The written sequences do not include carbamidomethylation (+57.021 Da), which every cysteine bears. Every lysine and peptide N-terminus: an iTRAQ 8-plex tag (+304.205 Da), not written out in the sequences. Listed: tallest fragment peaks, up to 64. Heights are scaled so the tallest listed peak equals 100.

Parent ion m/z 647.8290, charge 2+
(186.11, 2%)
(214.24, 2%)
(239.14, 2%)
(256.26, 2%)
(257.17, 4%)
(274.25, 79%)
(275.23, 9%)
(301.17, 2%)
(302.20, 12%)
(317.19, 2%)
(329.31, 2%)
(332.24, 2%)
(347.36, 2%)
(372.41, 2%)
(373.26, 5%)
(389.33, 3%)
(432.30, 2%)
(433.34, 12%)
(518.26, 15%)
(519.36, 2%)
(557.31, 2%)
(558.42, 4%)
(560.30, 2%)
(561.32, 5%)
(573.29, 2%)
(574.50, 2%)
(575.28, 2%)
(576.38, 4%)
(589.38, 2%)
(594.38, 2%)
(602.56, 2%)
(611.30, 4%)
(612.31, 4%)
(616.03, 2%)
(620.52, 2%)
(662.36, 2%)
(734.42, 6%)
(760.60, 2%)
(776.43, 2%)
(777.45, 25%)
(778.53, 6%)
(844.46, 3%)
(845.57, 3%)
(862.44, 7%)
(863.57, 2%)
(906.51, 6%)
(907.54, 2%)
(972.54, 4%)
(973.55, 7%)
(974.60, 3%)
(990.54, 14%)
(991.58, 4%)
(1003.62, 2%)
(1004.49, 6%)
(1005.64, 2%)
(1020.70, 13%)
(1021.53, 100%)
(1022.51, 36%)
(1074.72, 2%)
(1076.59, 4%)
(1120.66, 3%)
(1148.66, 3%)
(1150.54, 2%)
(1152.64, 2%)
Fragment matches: y(2) +VR = 274.25, y(3) +D = 389.33, y(4) +E = 518.26, y(6) +TD = 734.42, y(7) +Q = 862.44, b(1) +Q = 433.34, b(2) +Q = 561.32, b(3) +T = 662.36, b(4) +D = 777.45, b(5) +E = 906.51, b(6) +D = 1021.53, b(7) +V = 1120.66, y(2)-NH3 = 257.17, y(7)-H2O = 844.46, b(6)-H2O = 1003.62, b(6)-NH3 = 1004.49, y(4) isotope = 519.36, b(4) isotope = 778.53, y(7) isotope = 863.57, b(5) isotope = 907.54, b(6)-NH3 isotope = 1005.64, b(6) isotope = 1022.51
Top candidate: QQTDEDVR (confidence 0.99)
Mods: only the fixed ones
Theoretical neutral mass: 1293.6468 Da
Mass error: -2.6 ppm
Cleavages seen: 7 of 7

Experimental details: Species of origin: Rattus rattus. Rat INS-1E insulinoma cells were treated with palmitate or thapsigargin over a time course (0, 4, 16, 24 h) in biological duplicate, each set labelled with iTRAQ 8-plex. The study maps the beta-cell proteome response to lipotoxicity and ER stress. Conditions of this sample: material: INS-1E insulinoma cells; strain: INS-1E. Cleavage enzyme: trypsin. Instrument: LTQ Orbitrap Velos (fragmentation by CID). Low-resolution MS/MS; allow 0.5 m/z on fragment masses.